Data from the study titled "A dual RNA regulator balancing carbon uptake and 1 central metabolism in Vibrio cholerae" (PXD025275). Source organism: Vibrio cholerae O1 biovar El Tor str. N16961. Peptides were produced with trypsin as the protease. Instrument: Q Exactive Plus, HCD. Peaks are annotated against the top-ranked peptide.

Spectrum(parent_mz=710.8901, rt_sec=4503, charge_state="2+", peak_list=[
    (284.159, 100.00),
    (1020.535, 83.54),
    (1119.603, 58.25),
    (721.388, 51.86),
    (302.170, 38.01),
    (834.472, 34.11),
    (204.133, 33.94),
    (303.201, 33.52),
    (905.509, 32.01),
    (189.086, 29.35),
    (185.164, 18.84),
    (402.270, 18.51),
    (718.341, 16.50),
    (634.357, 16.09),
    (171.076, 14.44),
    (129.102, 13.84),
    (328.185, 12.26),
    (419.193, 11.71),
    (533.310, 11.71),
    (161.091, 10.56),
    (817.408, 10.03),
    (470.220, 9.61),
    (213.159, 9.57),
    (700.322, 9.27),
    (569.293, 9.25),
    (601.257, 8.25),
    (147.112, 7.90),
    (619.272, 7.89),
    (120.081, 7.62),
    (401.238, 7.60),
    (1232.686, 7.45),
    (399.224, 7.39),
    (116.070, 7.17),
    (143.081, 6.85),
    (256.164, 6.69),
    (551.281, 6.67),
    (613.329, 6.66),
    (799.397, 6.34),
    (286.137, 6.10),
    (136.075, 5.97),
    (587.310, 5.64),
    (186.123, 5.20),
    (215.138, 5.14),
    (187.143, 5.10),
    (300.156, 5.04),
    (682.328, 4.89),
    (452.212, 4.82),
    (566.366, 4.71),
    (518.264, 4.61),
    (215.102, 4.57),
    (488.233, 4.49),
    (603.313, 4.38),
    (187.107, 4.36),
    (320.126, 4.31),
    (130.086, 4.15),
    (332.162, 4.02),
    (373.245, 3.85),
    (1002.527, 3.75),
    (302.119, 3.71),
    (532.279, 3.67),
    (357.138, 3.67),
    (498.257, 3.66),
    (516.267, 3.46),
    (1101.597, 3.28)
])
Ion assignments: 147.112 -> y(1), 204.133 -> y(2), 303.201 -> y(3), 402.270 -> y(4), 533.310 -> y(5), 634.357 -> y(6), 721.388 -> y(7), 834.472 -> y(8), 905.509 -> y(9), 1020.535 -> y(10), 1119.603 -> y(11), 1232.686 -> y(12), 189.086 -> b(2), 302.170 -> b(3), 401.238 -> b(4), 516.267 -> b(5), 129.102 -> y(1)-H2O, 130.086 -> y(1)-NH3, 186.123 -> y(2)-H2O, 187.107 -> y(2)-NH3, 1002.527 -> y(10)-H2O, 1101.597 -> y(11)-H2O, 171.076 -> b(2)-H2O, 284.159 -> b(3)-H2O, 498.257 -> b(5)-H2O, 569.293 -> b(6)-H2O, 161.091 -> a(2), 373.245 -> a(4), 185.164 -> internal IV-CO, 187.143 -> internal TI-CO, 213.159 -> internal IV, 215.102 -> internal VD, 215.138 -> internal TI, 256.164 -> internal VVG, 286.137 -> internal VDA, 300.156 -> internal DAL, 320.126 -> internal STM, 328.185 -> internal IVD, 332.162 -> internal TMV, 399.224 -> internal IVDA, 419.193 -> internal STMV
Likeliest peptide: STIVDALSTMVVGK - 99%
Mods: none
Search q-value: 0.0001
Protein: Glyceraldehyde-3-phosphate dehydrogenase (VC_1069, Q9KT36)
Residues: 291-304
Observed mass: 1419.766 Da
Order taken from the database: S1-T2